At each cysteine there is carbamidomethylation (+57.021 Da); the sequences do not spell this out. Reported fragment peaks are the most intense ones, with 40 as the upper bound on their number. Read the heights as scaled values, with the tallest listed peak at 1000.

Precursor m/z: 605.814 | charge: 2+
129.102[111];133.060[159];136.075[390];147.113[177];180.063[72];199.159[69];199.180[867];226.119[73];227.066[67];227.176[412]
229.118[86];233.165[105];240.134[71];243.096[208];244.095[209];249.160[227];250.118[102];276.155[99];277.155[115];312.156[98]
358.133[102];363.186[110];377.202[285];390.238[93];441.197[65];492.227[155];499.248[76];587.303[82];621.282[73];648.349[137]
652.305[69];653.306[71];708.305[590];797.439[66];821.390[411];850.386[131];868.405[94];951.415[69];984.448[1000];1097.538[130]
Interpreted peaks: 147.113 is y1; 276.155 is y2; 363.186 is y3; 492.227 is y4; 708.305 is y6; 821.390 is y7; 984.448 is y8; 1097.538 is y9; 227.176 is b2; 390.238 is b3; 129.102 is y1-H2O; 199.180 is a2; 249.160 is internal LY-CO; 277.155 is internal LY; 136.075 is imm(Y)
Match: LLYLSEESEK (99%)
Formula: C54H87N11O20
Explained intensity: 65%
Backbone bonds with an ion: 8 of 9
Measured neutral mass: 1209.613 Da

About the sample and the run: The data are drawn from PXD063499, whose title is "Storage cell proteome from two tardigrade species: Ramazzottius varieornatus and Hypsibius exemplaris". Species listed for the study: Ramazzottius varieornatus and Hypsibius exemplaris. Protease: trypsin. Fragmentation by HCD; spectra measured on Orbitrap Exploris 480.